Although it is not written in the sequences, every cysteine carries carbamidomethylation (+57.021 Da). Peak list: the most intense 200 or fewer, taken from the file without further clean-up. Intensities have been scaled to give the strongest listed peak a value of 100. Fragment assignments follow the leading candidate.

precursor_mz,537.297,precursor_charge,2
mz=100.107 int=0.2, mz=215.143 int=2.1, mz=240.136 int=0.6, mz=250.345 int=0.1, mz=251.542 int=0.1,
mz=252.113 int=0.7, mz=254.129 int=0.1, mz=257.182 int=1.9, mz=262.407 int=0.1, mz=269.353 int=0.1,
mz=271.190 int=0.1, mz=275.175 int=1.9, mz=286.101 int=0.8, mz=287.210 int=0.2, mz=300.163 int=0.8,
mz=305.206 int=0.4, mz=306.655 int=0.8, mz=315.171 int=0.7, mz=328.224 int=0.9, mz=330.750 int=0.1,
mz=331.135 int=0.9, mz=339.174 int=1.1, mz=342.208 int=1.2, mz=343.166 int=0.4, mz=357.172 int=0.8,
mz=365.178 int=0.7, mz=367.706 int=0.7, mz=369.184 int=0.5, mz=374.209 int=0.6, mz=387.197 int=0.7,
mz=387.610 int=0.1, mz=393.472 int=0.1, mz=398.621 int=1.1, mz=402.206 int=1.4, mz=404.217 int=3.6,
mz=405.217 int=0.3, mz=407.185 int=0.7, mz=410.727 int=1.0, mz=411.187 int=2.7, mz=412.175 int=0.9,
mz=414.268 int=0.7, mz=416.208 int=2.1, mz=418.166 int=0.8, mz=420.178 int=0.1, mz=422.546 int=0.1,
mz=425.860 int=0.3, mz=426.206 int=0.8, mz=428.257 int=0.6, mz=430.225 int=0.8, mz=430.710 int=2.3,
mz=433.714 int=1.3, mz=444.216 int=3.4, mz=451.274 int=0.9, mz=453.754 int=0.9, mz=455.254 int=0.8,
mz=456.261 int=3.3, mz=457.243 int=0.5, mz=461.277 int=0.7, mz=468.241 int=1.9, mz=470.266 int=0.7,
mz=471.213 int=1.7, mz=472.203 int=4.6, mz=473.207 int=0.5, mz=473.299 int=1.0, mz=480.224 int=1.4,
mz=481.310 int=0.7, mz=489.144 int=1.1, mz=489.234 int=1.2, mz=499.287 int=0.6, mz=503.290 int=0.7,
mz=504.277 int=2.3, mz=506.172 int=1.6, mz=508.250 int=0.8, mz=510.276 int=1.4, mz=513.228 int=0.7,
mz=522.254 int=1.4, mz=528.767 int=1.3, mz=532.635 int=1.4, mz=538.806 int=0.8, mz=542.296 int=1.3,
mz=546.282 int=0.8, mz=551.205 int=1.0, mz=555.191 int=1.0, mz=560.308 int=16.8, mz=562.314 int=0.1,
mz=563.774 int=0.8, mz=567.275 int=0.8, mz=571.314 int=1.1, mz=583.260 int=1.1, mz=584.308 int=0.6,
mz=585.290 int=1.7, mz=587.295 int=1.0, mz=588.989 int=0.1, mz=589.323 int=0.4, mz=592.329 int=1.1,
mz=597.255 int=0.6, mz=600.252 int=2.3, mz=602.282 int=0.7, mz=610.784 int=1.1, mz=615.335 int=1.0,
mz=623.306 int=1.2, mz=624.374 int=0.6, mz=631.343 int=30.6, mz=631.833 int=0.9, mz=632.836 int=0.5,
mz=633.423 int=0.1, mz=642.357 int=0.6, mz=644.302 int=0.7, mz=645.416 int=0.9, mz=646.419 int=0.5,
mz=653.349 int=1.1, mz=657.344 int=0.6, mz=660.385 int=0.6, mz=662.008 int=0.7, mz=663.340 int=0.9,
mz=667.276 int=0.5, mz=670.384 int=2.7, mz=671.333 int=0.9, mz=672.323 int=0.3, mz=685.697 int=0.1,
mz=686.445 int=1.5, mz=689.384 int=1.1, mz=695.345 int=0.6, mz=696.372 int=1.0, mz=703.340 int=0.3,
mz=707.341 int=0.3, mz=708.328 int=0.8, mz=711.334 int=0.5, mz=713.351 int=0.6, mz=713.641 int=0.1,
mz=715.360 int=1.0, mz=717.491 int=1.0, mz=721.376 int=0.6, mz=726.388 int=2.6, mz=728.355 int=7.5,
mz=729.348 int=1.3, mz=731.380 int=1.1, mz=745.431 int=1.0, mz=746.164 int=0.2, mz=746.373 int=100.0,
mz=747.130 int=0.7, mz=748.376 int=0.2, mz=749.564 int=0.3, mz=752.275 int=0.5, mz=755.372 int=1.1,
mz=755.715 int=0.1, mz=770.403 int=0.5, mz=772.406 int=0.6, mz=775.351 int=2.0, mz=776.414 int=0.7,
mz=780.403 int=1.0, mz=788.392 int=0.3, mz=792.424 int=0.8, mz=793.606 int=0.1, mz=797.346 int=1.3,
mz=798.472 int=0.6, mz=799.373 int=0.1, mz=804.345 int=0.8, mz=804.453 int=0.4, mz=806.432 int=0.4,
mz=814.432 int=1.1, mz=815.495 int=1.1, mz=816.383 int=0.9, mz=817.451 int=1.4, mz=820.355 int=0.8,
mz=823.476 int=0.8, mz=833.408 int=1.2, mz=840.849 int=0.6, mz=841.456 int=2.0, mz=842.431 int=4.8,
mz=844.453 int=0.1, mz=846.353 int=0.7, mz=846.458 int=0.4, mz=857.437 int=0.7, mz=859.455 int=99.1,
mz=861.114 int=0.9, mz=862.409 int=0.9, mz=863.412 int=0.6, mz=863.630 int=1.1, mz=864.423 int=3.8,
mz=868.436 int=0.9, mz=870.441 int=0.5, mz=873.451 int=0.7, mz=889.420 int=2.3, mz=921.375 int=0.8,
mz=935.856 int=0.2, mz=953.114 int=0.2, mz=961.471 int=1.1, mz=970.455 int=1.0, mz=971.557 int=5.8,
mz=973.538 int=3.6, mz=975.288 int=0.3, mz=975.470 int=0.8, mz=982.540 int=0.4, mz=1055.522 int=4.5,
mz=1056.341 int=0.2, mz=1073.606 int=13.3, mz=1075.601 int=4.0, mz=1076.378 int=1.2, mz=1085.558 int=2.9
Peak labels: y2 +QK at 275.175 | y3 +E at 404.217 | y4 +V at 503.290 | y5 +G at 560.308 | y6 +A at 631.343 | y7 +D at 746.373 | y8 +I at 859.455 | y8 2+ at 430.225 | b2 +TL at 215.143 | b3 +I at 328.224 | b6 +DAG at 571.314 | b7 +V at 670.384 | y3-NH3 at 387.197 | y5-H2O at 542.296 | y7-H2O at 728.355 | y7-NH3 at 729.348 | y7-NH3 2+ at 365.178 | y8-H2O at 841.456 | y8-NH3 at 842.431 | int. DAGV at 343.166 | y3 iso1 at 405.217
Ranked matches:
* TLIDAGVEQK (very high, 99%)
Mods: none | Calculated mass: 1072.5764 Da | Stretches of unproven order: T1-L2, Q9-K10

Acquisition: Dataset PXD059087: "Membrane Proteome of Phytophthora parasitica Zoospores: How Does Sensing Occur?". The sample material stems from Phytophthora nicotianae. The sample: material: zoospore flagella membrane fraction; time: zoospore stage; medium: V8 liquid medium, then 2% water agar for 7 days, zoospores released in water; extract: membrane-enriched (Mem-PER), SDS-PAGE gel band in-gel tryptic digest. The digesting enzyme was trypsin. Instrument used: timsTOF Pro.